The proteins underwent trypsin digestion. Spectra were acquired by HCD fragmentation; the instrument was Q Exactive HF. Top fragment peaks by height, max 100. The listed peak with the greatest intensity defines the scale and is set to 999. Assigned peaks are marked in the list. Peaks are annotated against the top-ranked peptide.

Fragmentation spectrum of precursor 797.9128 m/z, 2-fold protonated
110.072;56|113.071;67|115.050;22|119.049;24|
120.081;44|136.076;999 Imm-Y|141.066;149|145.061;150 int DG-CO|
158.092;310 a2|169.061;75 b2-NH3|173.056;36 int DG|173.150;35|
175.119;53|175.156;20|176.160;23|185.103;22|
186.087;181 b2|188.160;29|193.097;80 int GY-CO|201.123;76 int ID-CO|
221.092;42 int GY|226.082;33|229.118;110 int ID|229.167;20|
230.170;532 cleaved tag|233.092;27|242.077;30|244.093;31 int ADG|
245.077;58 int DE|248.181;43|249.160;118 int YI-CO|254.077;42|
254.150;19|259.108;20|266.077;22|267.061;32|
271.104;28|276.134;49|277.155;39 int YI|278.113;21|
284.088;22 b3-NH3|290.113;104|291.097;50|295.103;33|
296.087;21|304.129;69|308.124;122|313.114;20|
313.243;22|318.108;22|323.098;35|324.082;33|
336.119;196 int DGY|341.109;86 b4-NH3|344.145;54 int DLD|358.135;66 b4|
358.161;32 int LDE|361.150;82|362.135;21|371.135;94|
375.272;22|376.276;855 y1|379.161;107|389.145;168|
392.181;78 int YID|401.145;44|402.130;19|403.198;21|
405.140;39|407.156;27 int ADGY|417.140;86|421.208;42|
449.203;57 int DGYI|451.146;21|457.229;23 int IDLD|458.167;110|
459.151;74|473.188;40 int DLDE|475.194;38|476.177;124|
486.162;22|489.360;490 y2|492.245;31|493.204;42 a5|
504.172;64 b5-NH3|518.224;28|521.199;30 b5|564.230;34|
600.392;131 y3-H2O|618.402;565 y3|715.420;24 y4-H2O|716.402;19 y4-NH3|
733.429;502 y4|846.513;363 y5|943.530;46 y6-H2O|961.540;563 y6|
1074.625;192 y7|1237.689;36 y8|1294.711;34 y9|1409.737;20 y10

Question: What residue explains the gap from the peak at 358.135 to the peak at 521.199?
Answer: gap=163.064; residue=tyrosine (Y); residue mass=163.063

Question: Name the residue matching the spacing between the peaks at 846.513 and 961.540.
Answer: Spacing 115.027 -> aspartate (D), residue mass 115.027.

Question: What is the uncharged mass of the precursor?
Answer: With 1.00728 as the proton mass, (m/z − 1.00728) × 2 = 1593.811 Da.

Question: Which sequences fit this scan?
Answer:
1) NADGYIDLDELK(tmt), probability 99%